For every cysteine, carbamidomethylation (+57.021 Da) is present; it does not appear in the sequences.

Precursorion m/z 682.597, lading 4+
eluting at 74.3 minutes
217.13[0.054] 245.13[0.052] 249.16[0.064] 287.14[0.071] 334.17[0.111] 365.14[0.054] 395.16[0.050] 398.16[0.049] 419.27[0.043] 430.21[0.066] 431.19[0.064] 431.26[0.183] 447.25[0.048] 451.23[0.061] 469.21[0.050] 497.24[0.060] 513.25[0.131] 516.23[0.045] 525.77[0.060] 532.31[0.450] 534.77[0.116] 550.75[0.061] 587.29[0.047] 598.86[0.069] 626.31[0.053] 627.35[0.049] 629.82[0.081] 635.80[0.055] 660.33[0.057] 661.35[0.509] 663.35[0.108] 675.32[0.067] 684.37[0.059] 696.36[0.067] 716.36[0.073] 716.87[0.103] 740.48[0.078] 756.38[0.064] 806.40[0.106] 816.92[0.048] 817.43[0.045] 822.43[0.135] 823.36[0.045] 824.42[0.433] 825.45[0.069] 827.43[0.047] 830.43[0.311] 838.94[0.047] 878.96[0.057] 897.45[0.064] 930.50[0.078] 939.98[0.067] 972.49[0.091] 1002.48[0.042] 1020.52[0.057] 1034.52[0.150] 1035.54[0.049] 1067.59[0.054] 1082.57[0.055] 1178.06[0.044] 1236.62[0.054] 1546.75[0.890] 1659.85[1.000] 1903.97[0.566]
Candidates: {"YIGLKDENTHFLDLPFYETGQVK": 0.99}
Mods: none
Chemical formula: C127H187N29O38
Calculated mass: 2726.3592 Da
Cleavages seen: 11 of 22
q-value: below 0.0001
Protein's organism: Flavobacterium johnsoniae
Observed mass: 2726.359 Da
Order not shown by the fragments: Y1-G3, K5-T9, H10-L12, G20-K23
Ions assigned: 1659.85 is b14, 1546.75 is b13, 1903.97 is b16, 661.35 is y6, 532.31 is y5, 824.42 is y7, 830.43 is b14++, 431.26 is y4, 1034.52 is b9, 513.25 is int HFLD, 534.77 is y9++, 334.17 is b3, 806.40 is y7-H2O, 716.87 is b12++ 13C, 716.36 is b12++, 696.36 is y12-H2O++, 249.16 is a2, 525.77 is y9-H2O++, 878.96 is b15++, 447.25 is b4

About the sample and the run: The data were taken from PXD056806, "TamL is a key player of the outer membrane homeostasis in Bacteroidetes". Organism of origin: Flavobacterium johnsoniae. Conditions of this sample: medium: CYE medium. Cleavage enzyme: trypsin. Instrument: timsTOF Pro.